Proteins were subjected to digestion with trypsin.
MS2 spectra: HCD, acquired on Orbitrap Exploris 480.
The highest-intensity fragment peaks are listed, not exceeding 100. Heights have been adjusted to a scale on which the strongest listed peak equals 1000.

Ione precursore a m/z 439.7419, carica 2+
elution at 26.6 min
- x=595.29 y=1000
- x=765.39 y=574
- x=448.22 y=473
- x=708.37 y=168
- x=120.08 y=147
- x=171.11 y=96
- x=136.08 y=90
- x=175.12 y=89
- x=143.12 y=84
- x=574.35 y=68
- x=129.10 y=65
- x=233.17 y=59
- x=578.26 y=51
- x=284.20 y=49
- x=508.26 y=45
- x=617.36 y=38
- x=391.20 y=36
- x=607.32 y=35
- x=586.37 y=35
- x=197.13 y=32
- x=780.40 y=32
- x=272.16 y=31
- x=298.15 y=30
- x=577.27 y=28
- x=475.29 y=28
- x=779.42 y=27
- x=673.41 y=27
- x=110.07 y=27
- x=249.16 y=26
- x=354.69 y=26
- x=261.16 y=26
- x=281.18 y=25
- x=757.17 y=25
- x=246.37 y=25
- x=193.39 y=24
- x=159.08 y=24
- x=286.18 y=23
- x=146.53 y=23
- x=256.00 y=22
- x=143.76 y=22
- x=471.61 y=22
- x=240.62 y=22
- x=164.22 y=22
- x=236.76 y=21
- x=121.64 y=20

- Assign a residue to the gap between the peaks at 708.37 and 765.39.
  The observed gap, 57.02, agrees with the residue mass of glycine (G), 57.02.

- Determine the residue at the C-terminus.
  Arginine (R)

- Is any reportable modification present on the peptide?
  Modifications to report: none.

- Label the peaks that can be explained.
    175.12 y1
  391.20 y3
  448.22 y4
  595.29 y5
  298.15 y5^2+
  708.37 y6
  354.69 y6^2+
  765.39 y7
  171.11 b2
  284.20 b3
  577.27 y5-H2O
  578.26 y5-NH3
  143.12 a2
  233.17 int(IF-CO)
  261.16 int(IF)
  120.08 imm F

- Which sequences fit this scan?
  LGIFGSER
Match probability: 99%
Lower-ranked matches: none